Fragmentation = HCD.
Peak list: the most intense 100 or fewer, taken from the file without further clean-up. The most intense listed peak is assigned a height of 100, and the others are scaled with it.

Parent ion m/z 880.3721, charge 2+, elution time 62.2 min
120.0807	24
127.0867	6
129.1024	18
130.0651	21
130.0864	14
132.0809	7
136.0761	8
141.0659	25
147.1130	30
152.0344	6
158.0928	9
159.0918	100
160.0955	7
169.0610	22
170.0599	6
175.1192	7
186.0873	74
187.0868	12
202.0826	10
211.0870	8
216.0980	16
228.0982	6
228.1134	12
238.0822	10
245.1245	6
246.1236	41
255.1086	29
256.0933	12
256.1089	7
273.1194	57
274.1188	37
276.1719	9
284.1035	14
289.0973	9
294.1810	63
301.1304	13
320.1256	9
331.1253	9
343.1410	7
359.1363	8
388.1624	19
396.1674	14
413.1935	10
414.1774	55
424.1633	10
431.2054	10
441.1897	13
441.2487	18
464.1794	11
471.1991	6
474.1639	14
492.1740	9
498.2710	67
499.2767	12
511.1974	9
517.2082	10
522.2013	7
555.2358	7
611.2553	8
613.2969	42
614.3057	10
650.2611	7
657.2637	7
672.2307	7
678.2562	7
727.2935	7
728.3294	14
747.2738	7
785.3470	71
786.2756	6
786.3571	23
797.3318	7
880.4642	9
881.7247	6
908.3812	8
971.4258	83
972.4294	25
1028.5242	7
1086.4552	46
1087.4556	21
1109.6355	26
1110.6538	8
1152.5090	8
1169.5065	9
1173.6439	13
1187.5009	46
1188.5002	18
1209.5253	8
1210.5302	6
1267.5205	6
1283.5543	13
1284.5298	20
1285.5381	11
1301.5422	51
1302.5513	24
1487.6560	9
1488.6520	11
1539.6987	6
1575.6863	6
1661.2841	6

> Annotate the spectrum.
147.1130 [y1] | 294.1810 [y2] | 441.2487 [y3] | 498.2710 [y4] | 613.2969 [y5] | 728.3294 [y6] | 785.3470 [y7] | 971.4258 [y8] | 1086.4552 [y9] | 1187.5009 [y10] | 1301.5422 [y11] | 186.0873 [b2] | 273.1194 [b3] | 129.1024 [y1-H2O] | 130.0864 [y1-NH3] | 276.1719 [y2-H2O] | 169.0610 [b2-NH3] | 255.1086 [b3-H2O] | 256.0933 [b3-NH3] | 441.1897 [b4-H2O] | 555.2358 [b5-H2O] | 657.2637 [b6-NH3] | 158.0928 [a2] | 245.1245 [a3] | 202.0826 [internal-NS] | 216.0980 [internal-NT] | 246.1236 [internal-SW-CO] | 256.1089 [internal-SW-H2O] | 274.1188 [internal-SW] | 301.1304 [internal-WN] | 320.1256 [internal-N(+0.98)GF] | 331.1253 [internal-NTD] | 359.1363 [internal-DWG] | 388.1624 [internal-NSW] | 474.1639 [internal-DWGD] | 517.2082 [internal-WNTD] | 120.0807 [F immonium] | 159.0918 [W immonium] | 160.0955 [W immonium M+1] | 499.2767 [y4 M+1] | 614.3057 [y5 M+1] | 786.3571 [y7 M+1] | 972.4294 [y8 M+1] | 1087.4556 [y9 M+1] | 1188.5002 [y10 M+1] | 1302.5513 [y11 M+1]

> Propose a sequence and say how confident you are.
ANSWNTDWGDN(+0.98)GFFK (99%)

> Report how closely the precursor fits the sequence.
The expected m/z is 880.3710, making the error +1.3 ppm.

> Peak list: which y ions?
y1, y2, y3, y4, y5, y6, y7, y8, y9, y10 and y11.

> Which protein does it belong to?
Cathepsin B (CTSB, P07858), residues 297 to 311.